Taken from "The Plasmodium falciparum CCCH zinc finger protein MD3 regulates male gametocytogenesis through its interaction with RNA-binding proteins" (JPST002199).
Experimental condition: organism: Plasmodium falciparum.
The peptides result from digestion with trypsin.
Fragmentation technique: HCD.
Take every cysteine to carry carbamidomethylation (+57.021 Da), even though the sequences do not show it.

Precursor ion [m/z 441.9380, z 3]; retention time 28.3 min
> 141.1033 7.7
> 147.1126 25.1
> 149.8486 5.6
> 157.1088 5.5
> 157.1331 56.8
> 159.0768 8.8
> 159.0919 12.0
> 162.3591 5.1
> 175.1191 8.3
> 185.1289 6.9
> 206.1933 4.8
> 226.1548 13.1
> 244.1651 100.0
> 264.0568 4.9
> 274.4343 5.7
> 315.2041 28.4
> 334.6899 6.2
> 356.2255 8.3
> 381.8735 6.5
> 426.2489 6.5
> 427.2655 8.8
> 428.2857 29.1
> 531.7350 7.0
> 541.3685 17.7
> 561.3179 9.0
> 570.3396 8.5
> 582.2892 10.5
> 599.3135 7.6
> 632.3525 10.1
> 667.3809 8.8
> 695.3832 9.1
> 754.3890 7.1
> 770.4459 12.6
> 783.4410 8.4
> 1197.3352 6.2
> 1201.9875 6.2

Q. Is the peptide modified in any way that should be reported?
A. No modification to report.

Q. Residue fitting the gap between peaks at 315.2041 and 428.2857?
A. They sit 113.0816 apart, and that matches leucine or isoleucine (L/I) (residue mass 113.0841).

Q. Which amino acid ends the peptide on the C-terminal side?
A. Lysine (K)

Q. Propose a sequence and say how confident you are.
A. AIKNINEIIAPK (prob. 0.99)

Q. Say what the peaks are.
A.
244.1651  y2
157.1331  a2
428.2857  y4
315.2041  y3
147.1126  y1
541.3685  y5
226.1548  y2-18
427.2655  b4
570.3396  y10^2
783.4410  b7
356.2255  int IKN
185.1289  b2

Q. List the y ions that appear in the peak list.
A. y1, y2, y3, y4, y5 and y10.